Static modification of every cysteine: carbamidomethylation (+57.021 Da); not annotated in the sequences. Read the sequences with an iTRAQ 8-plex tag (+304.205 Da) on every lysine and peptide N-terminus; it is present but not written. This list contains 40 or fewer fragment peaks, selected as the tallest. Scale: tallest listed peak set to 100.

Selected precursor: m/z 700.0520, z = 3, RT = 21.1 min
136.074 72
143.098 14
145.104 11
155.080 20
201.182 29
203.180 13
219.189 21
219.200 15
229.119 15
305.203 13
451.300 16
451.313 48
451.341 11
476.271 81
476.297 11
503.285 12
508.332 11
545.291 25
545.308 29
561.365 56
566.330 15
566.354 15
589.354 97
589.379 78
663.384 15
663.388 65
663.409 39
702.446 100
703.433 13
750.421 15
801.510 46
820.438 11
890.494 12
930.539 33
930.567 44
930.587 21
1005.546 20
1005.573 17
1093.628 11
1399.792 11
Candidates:
  GNLIVEYPGTSPDK - firm, 99%
Mods: only the fixed ones | Molecular formula: C80[13C]14H152N22[15N]2O29 | Monoisotopic mass: 2097.1567 Da | Mass error: -10.7 ppm | Cleavages seen: 10 of 13 | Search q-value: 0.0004 | Organism: Arachis hypogaea | Observed mass: 2097.134 Da | Order taken from the database: G1-N2, P8-T10
What each peak is:
mz,ion
136.074,imm. Y
155.080,internal PG
229.119,internal VE
451.313,y1
476.271,b2
503.285,y7²⁺
561.365,a3
566.354,y2
589.354,b3
663.388,y3
702.446,b4
750.421,y4
801.510,b5
890.494,y6-H2O
930.567,b6
1005.546,y7
1093.628,b7

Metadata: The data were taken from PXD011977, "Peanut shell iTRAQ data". The origin of the sample is Arachis hypogaea. Digestion: trypsin. Acquired on TripleTOF 5600.